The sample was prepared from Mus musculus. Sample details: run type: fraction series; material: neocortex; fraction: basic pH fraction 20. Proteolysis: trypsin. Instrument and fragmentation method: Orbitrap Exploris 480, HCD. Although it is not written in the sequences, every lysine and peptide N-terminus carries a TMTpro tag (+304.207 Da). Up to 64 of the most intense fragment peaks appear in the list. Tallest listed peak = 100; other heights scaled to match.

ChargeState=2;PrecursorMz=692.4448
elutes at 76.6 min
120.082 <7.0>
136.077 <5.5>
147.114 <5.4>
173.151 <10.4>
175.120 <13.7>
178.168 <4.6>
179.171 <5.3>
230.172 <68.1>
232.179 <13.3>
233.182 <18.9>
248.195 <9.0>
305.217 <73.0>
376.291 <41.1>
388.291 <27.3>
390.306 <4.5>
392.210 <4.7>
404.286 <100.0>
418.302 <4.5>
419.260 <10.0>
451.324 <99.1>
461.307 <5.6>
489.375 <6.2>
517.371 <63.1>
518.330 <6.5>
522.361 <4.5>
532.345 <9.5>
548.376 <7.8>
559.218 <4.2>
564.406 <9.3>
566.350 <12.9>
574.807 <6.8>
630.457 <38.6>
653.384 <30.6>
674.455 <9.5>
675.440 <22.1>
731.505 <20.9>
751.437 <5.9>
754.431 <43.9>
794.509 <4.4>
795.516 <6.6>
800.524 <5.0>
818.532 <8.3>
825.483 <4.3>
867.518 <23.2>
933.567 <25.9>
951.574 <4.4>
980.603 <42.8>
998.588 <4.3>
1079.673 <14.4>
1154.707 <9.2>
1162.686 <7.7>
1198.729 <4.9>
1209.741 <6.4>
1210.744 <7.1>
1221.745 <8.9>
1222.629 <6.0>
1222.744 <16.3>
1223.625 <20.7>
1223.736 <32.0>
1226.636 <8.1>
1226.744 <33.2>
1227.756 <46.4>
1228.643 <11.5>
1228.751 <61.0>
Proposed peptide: VLLTSDK
Posterior probability: 0.99
Molecular formula: C50[13C]14H112N10[15N]4O18
Calculated mass: 1382.8630 Da
Mass error: +8.7 ppm
Explained intensity: 50%
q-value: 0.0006
Observed mass: 1382.875 Da
Residues the ladder does not order: none
Identified fragments:
305.217  whole tag
376.291  a1
404.286  b1
451.324  y1
489.375  a2
517.371  b2
566.350  y2
630.457  b3
653.384  y3
731.505  b4
754.431  y4
800.524  b5-H2O
818.532  b5
867.518  y5
933.567  b6
980.603  y6